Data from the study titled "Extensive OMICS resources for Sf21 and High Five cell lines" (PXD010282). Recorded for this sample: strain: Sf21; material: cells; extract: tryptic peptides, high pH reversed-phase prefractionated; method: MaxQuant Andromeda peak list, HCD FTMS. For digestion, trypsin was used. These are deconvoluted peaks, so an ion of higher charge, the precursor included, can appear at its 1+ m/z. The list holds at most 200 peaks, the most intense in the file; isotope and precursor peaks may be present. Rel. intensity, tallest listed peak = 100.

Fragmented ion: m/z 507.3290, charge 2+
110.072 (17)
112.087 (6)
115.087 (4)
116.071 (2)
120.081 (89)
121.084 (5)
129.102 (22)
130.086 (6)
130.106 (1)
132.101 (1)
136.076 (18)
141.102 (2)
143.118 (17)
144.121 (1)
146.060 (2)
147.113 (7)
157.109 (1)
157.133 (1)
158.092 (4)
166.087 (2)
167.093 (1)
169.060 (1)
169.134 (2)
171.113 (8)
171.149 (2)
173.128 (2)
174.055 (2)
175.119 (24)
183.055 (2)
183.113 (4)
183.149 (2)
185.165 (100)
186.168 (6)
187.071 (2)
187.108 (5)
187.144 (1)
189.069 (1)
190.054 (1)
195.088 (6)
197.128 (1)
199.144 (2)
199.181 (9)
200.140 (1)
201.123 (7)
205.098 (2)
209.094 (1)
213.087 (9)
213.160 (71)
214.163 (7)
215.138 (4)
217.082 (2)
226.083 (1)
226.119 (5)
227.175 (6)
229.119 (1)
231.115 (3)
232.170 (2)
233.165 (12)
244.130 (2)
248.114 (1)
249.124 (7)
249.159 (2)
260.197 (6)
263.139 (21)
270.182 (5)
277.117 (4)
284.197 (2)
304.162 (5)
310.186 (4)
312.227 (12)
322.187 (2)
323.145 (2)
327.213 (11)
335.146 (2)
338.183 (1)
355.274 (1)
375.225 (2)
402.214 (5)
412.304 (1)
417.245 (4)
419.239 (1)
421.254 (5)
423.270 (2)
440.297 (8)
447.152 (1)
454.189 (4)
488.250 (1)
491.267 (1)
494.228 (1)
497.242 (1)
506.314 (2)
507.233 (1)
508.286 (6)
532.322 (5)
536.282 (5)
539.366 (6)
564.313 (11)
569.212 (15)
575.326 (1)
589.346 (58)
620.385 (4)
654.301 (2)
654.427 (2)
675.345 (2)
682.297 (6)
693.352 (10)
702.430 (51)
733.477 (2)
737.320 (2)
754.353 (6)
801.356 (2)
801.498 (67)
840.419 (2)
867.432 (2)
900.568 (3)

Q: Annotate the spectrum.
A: 112.087 (immonium R-NH3) | 120.081 (immonium F) | 121.084 (immonium F isotope) | 143.118 (int LG-CO) | 144.121 (int LG-CO isotope) | 166.087 (y1) | 171.113 (int LG) | 171.149 (int VV-CO) | 185.165 (a2) | 186.168 (a2 isotope) | 199.144 (int VV) | 213.160 (b2) | 214.163 (b2 isotope) | 263.139 (y2) | 270.182 (int VLG) | 284.197 (int LGI) | 312.227 (b3) | 327.213 (int GIR) | 402.214 (y3-NH3) | 419.239 (y3) | 440.297 (int LGIR) | 532.322 (y4) | 589.346 (y5) | 702.430 (y6) | 801.498 (y7) | 900.568 (y8)

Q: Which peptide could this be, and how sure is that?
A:
- LVVLGIRPF: 0.99

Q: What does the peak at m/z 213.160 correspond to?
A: The signal at m/z 213.160 is annotated b2: the first 2 residues (LV), charge 1+.